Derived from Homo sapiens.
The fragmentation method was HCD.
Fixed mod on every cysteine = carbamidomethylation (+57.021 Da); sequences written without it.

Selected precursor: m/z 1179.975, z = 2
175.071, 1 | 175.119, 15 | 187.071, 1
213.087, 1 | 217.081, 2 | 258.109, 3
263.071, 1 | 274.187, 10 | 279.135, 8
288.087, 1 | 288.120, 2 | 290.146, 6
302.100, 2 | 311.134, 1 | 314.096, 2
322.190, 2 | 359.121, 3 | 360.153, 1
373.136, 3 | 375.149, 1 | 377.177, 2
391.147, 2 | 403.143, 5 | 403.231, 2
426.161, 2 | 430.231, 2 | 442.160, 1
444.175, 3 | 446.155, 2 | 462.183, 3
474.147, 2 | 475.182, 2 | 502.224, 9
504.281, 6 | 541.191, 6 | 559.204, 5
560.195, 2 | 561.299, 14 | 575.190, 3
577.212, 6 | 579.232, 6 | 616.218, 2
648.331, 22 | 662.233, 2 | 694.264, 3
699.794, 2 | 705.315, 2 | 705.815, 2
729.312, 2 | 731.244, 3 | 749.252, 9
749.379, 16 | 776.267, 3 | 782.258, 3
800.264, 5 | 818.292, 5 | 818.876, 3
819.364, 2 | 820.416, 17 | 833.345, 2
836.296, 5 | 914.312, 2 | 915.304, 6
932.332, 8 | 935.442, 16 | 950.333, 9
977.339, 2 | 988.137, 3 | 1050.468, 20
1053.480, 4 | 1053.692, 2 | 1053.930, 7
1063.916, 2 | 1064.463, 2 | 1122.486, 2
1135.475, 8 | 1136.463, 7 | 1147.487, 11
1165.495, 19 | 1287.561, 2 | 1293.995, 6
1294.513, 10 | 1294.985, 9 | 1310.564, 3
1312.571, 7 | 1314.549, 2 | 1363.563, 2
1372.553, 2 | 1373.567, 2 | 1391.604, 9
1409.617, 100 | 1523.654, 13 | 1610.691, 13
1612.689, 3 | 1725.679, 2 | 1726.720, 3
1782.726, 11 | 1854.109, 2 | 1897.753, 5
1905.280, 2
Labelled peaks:
ion	m/z
b2	175.071
y1	175.119
int(DA)	187.071
int(TD)	217.081
b3-H2O	258.109
y2	274.187
int(TDA)	288.120
int(DAN[Deamidated])	302.100
int(DAN[Deamidated]G)	359.121
int(PFD)	360.153
b4-H2O	373.136
int(STDA)	375.149
b4	391.147
int(TDAN[Deamidated])	403.143
y3	403.231
b5-H2O	444.175
b5	462.183
int(PFDD)	475.182
y4	504.281
b6-H2O	559.204
y5	561.299
b6	577.212
b7-H2O	616.218
y6	648.331
y13 2+	705.315
y13 2+ M+1	705.815
b8-H2O	731.244
b8	749.252
y7	749.379
y8	820.416
b9	836.296
y9	935.442
b10	950.333
y10	1050.468
y22 2+	1136.463
y11-H2O	1147.487
y11	1165.495
y12	1312.571
y13-H2O	1391.604
y13	1409.617
y14	1523.654
y15	1610.691
y17	1782.726
y18	1897.753
Peptide matches:
  SSTDAN[Deamidated]GDSNPFDDDATSGTEVR	99%
Calculated monoisotopic mass: 2357.9368 Da; Protein's organism: Homo sapiens